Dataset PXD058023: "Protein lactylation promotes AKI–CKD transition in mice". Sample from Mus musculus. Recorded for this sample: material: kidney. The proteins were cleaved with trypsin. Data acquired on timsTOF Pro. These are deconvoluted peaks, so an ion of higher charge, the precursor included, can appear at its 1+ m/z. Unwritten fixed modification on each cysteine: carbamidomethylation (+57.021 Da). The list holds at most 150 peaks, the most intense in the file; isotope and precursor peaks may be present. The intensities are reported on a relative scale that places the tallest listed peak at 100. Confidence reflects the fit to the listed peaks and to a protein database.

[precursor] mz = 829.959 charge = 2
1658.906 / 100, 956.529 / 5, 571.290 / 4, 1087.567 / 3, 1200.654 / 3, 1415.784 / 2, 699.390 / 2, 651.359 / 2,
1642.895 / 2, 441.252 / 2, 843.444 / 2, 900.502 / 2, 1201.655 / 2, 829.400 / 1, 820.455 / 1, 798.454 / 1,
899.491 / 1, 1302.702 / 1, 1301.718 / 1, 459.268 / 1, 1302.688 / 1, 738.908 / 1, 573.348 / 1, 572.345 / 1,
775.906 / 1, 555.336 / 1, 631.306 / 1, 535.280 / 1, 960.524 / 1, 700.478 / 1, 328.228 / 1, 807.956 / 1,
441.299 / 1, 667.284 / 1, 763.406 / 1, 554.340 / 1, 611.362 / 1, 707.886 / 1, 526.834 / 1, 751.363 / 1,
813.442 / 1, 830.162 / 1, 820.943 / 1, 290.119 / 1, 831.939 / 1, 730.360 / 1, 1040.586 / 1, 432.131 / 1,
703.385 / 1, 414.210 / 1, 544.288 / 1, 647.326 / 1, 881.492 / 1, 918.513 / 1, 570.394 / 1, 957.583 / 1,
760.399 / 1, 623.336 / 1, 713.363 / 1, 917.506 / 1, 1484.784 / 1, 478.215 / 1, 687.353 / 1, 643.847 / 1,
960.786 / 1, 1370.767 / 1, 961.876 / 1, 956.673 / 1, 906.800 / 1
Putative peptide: MLITIMGTVKPNANR (confident, 99%)
Formula: C71H127N21O20S2; Calculated mass: 1657.9008 Da; Matched intensity: 85%; Protein match: Galectin-3 (Lgals3, P16110); Protein positions: 144-158; Protein's organism: Mus musculus; Measured neutral mass: 1657.903 Da; Order not fixed by the main ion series: M1-L2, P11-A13
Peak identities: 571.290 = y5, 699.390 = y6, 798.454 = y7, 899.491 = y8, 956.529 = y9, 1087.567 = y10, 544.288 = y10++, 1200.654 = y11, 1301.718 = y12, 651.359 = y12++, 707.886 = y13++, 459.268 = b4, 572.345 = b5, 703.385 = b6, 760.399 = b7, 960.524 = b9, 1370.767 = b13, 1484.784 = b14, 881.492 = y8-H2O, 535.280 = y10-H2O++, 441.252 = b4-H2O, 554.340 = b5-H2O, 843.444 = b8-H2O, 820.943 = prec-H2O++, 1658.906 = prec, 290.119 = internal-MGT, 1201.655 = y11 isotope